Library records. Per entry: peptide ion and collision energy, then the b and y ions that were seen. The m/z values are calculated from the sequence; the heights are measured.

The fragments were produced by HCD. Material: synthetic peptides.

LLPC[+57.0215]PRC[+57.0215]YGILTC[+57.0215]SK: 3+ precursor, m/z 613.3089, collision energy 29
> 147.113=8 y1
> 227.175=14 b2
> 234.145=4 y2
> 304.657=1 y5++
> 394.175=5 y3
> 495.223=7 y4
> 559.268=2 b9++
> 581.312=14 b5
> 608.307=9 y5
> 615.810=1 b10++
> 677.834=40 y11++
> 721.391=1 y6
> 757.849=11 y12++
> 778.413=2 y7
> 806.376=100 y13++
> 862.918=2 y14++
> 941.476=1 y8
> 1117.528=3 b9
> 1354.661=1 y11

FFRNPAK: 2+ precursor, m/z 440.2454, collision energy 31
> 147.113=30 y1
> 218.150=3 y2
> 283.148=9 b4++
> 295.144=2 b2
> 315.203=7 y3
> 331.674=19 b5++
> 366.711=6 y6++
> 367.193=3 b6++
> 429.246=2 y4
> 451.245=13 b3
> 565.288=100 b4
> 585.347=13 y5
> 662.341=4 b5
> 732.415=18 y6
> 733.378=35 b6

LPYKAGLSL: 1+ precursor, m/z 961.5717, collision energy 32
> 211.144=53 b2
> 374.207=31 b3
> 502.302=56 b4
> 573.340=66 b5
> 588.372=58 y6
> 630.361=75 b6
> 743.445=100 b7
> 751.435=10 y7
> 830.477=51 b8
> 848.488=44 y8

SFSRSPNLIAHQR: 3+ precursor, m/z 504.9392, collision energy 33
> 175.119=9 y1
> 220.622=11 y3++
> 235.108=6 b2
> 256.140=10 y4++
> 283.140=1 b5++
> 303.178=10 y2
> 312.682=7 y5++
> 322.140=1 b3
> 331.666=2 b6++
> 369.224=2 y6++
> 388.688=8 b7++
> 440.236=27 y3
> 445.230=10 b8++
> 474.772=1 y8++
> 478.241=3 b4
> 501.772=1 b9++
> 511.274=100 y4
> 518.288=1 y9++
> 537.291=1 b10++
> 565.273=5 b5
> 596.339=2 y10++
> 605.820=1 b11++
> 624.358=33 y5
> 639.855=34 y11++
> 662.326=1 b6
> 669.849=1 b12++
> 713.389=5 y12++
> 737.442=6 y6
> 776.369=39 b7
> 851.485=2 y7
> 889.453=25 b8
> 948.537=1 y8
> 1002.537=2 b9
> 1035.569=1 y9
> 1073.574=2 b10

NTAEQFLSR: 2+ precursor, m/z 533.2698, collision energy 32
> 175.119=16 y1
> 216.098=40 b2
> 262.151=20 y2
> 287.135=5 b3
> 375.235=15 y3
> 416.178=3 b4
> 522.303=37 y4
> 650.362=42 y5
> 779.405=72 y6
> 850.442=100 y7
> 951.489=6 y8

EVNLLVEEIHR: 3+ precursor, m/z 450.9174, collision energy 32
> 156.593=3 y2++
> 175.119=34 y1
> 229.118=13 b2
> 312.178=20 y2
> 342.177=5 y5++
> 343.161=7 b3
> 391.711=22 y6++
> 425.262=21 y3
> 448.253=9 y7++
> 456.245=4 b4
> 554.305=43 y4
> 611.351=2 y10++
> 683.347=100 y5
> 782.416=70 y6
> 895.500=34 y7

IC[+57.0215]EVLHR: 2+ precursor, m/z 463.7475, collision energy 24
> 175.119=16 y1
> 274.122=40 b2
> 312.178=17 y2
> 403.165=17 b3
> 407.205=94 y6++
> 425.262=24 y3
> 502.233=9 b4
> 524.330=24 y4
> 615.317=2 b5
> 653.373=100 y5
> 752.376=4 b6
> 813.404=57 y6

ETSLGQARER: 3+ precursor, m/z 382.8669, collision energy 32
> 175.119=18 y1
> 231.098=1 b2
> 266.154=4 y4++
> 304.162=4 y2
> 330.183=5 y5++
> 358.694=100 y6++
> 415.236=37 y7++
> 458.752=62 y8++
> 460.263=1 y3
> 509.275=8 y9++
> 531.300=1 y4
> 716.380=4 y6

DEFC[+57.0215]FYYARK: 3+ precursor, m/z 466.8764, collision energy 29
> 147.113=18 y1
> 187.629=1 y3++
> 245.077=45 b2
> 269.161=9 y4++
> 303.214=6 y2
> 350.692=15 y5++
> 374.251=22 y3
> 392.145=5 b3
> 424.227=23 y6++
> 504.242=84 y7++
> 537.314=55 y4
> 552.176=4 b4
> 577.776=100 y8++
> 642.298=4 y9++
> 700.378=49 y5
> 847.446=54 y6
> 1007.477=7 y7

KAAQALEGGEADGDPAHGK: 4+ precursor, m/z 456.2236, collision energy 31
> 147.113=4 y1
> 200.121=2 b4++
> 200.139=1 b2
> 204.134=17 y2
> 235.640=5 b5++
> 255.145=17 y5++
> 266.124=1 y8+++
> 271.176=5 b3
> 292.182=3 b6++
> 312.659=1 y6++
> 341.193=17 y3
> 356.703=1 b7++
> 385.214=1 b8++
> 398.683=11 y8++
> 399.235=17 b4
> 412.230=6 y4
> 434.201=19 y9++
> 470.272=100 b5
> 498.723=4 y10++
> 509.283=77 y5
> 527.233=6 y11++
> 555.744=19 y12++
> 583.356=27 b6
> 620.265=10 y13++
> 624.310=5 y6
> 681.331=26 y7
> 712.399=4 b7
> 769.420=1 b8
> 796.358=27 y8
> 826.442=1 b9
> 867.396=19 y9
> 955.484=1 b10
> 996.438=2 y10
> 1110.481=1 y12

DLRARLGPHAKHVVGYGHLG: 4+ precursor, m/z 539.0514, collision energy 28
> 189.123=21 y2
> 229.118=5 b2
> 326.182=6 y3
> 383.204=5 y4
> 440.262=4 b8++
> 451.593=14 b12+++
> 469.746=22 y9++
> 484.616=100 b13+++
> 514.616=8 y15+++
> 517.639=42 b14+++
> 536.646=7 b15+++
> 603.289=32 y6
> 608.357=43 b11++
> 610.008=25 b17+++
> 655.694=95 b18+++
> 676.887=12 b12++
> 686.368=8 y13++
> 702.357=49 y7
> 726.421=8 b13++
> 801.425=10 y8